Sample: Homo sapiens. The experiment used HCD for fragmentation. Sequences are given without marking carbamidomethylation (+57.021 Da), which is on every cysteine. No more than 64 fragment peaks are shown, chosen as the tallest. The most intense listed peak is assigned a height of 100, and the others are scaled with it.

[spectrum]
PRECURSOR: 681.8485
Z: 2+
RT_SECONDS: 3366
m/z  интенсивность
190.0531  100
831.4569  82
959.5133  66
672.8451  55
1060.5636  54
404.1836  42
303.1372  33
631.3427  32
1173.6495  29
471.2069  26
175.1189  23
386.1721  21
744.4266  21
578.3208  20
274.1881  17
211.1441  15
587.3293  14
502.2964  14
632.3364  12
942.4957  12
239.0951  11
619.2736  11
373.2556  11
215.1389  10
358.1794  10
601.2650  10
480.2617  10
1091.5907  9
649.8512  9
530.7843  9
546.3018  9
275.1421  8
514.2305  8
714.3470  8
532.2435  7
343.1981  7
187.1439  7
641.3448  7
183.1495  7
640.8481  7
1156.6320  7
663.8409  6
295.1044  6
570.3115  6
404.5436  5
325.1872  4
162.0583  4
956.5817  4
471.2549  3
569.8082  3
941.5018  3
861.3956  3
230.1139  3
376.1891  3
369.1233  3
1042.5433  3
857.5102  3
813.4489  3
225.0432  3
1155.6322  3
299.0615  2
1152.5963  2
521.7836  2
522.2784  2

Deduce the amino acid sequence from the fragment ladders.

The precursor, m/z 681.8485 with charge state 2+, has neutral mass 1361.682 Da.

The y series is read from the C-terminus and starts from water plus a proton (19.018):
y1 175.1189: +156.1011 = R
y2 274.1881: +99.0692 = V
y3 373.2556: +99.0675 = V
y4 502.2964: +129.0408 = E
y5 631.3427: +129.0463 = E
y6 744.4266: +113.0839 = L/I
y7 831.4569: +87.0303 = S
y8 959.5133: +128.0564 = Q
y9 1060.5636: +101.0503 = T
y10 1173.6495: +113.0859 = L/I
Step from the last y ion to MH+: 189.04 = M(+15.99) with the terminal +42.01

Stepping through the b ions from the N-terminus, beginning from a proton (1.007):
b1 190.0531: +189.0458 = M(+15.99) with the terminal +42.01
b2 303.1372: +113.0841 = L/I
b3 404.1836: +101.0464 = T
b4 532.2435: +128.0599 = Q
b5 619.2736: +87.0301 = S
b7 861.3956: +242.1220 = possibly E + L/I, or K + N

The match is the peptide [Acetyl]-M[Oxidation]LTQSLEEVVR. Its calculated mass is 1361.686 Da. The masses do not tell L from I, so that choice is not read from the ladders.

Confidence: secure
What each peak is:
a1: 162.0583
y1: 175.1189
int. LT-CO: 187.1439
b1: 190.0531
int. LT: 215.1389
int. TQ: 230.1139
y2: 274.1881
a2: 275.1421
b2: 303.1372
int. LTQ-H2O: 325.1872
int. LTQ: 343.1981
y3: 373.2556
a3: 376.1891
b3-H2O: 386.1721
b3: 404.1836
y8-H2O++: 471.2549
y8++: 480.2617
y4: 502.2964
b4-H2O: 514.2305
y9-H2O++: 521.7836
y9-NH3++: 522.2784
y9++: 530.7843
b4: 532.2435
y10-H2O++: 578.3208
y10++: 587.3293
b5-H2O: 601.2650
b5: 619.2736
y5: 631.3427
precursor-CH4SO++: 649.8512
precursor-H2O++: 672.8451
b6-H2O: 714.3470
y6: 744.4266
y7-H2O: 813.4489
y7: 831.4569
b7: 861.3956
y8-H2O: 941.5018
y8-NH3: 942.4957
y8: 959.5133
y9-H2O: 1042.5433
y9: 1060.5636
y10-H2O: 1155.6322
y10-NH3: 1156.6320
y10: 1173.6495